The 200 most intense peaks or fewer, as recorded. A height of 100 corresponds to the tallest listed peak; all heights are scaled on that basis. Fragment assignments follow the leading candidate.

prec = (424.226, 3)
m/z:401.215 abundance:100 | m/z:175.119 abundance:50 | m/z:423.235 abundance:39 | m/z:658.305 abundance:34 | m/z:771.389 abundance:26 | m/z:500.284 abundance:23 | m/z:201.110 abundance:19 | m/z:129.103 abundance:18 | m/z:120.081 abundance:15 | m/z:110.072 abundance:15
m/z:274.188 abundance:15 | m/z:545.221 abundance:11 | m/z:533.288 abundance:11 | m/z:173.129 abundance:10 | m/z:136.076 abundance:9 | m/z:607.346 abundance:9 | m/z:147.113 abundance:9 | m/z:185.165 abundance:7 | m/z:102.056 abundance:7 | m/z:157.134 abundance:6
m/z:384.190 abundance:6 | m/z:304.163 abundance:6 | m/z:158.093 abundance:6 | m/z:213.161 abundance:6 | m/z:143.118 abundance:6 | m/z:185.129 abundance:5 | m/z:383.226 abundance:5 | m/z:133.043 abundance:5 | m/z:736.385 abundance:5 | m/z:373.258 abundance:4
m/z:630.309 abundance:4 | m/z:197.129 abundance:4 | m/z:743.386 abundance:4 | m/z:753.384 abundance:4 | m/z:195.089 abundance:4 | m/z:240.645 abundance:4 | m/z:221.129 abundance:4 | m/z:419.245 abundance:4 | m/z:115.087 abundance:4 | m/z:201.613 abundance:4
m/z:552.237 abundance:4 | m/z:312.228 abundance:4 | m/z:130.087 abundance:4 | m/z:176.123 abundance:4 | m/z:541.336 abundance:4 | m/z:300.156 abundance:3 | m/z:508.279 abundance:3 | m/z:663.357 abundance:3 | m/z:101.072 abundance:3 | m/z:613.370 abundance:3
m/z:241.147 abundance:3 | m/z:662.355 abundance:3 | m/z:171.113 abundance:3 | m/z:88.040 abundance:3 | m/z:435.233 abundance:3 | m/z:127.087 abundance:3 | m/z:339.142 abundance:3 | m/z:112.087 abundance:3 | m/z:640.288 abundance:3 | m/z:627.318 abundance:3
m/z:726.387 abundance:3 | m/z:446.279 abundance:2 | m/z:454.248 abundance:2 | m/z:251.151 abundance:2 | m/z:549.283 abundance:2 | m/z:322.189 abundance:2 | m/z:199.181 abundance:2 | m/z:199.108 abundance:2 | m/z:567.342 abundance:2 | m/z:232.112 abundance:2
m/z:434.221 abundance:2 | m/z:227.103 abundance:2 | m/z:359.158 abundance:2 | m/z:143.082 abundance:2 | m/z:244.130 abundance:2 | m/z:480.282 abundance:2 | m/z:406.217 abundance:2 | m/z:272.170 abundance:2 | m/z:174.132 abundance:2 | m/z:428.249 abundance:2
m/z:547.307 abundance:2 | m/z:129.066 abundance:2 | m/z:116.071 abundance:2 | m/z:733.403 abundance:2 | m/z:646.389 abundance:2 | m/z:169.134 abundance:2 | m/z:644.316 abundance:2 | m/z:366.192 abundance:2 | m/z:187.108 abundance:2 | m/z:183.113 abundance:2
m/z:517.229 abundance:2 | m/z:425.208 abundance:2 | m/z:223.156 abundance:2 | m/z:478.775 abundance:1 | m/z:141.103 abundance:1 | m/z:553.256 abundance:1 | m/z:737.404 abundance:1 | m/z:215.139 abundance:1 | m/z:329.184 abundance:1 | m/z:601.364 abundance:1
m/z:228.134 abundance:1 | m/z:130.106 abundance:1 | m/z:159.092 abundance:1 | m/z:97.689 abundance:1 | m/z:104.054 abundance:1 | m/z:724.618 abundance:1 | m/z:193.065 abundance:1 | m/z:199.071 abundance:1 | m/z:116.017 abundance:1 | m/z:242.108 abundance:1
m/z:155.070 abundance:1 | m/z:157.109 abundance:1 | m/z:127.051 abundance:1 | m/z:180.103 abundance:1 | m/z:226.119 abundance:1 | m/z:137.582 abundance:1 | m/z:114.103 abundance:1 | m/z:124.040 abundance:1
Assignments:
401.215,y3
175.119,y1
658.305,b6
771.389,b7
500.284,y4
201.110,y3^2
545.221,b5
185.165,internal LV-28
102.056,imm(E)
384.190,y3-17
304.163,y2
158.093,y1-17
213.161,internal LV
630.309,a6
197.129,internal VP
753.384,b7-18
419.245,y7-18^2
201.613,y3^2 iso1
176.123,y1 iso1
300.156,internal GEL
613.370,y5
88.040,a1
112.087,imm(R-17)
640.288,b6-18
199.108,internal PE-28
227.103,internal PE
359.158,b3
244.130,internal DK
428.249,y7^2
169.134,internal VP-28
517.229,a5
157.109,y1-18
Sequence: DDKGELLVPER
Reliability: very high
Modifications: none
Molecular formula: C54H91N15O20
Matched intensity: 52%
Backbone bonds with an ion: 8 of 10
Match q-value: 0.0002
Precursor neutral mass: 1269.656 Da

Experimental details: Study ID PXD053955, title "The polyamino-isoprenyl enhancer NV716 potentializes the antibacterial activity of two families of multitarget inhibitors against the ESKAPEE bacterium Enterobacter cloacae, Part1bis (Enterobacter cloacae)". Source species: Enterobacter cloacae. Conditions of this sample: strain: ATCC 23355; material: cell lysate; extract: streptavidin enrichment of click-labelled proteins. Peptides were produced with trypsin as the protease. Run on Q Exactive Plus. Processing: isotope clusters collapsed and converted to charge 1; other peaks left as measured.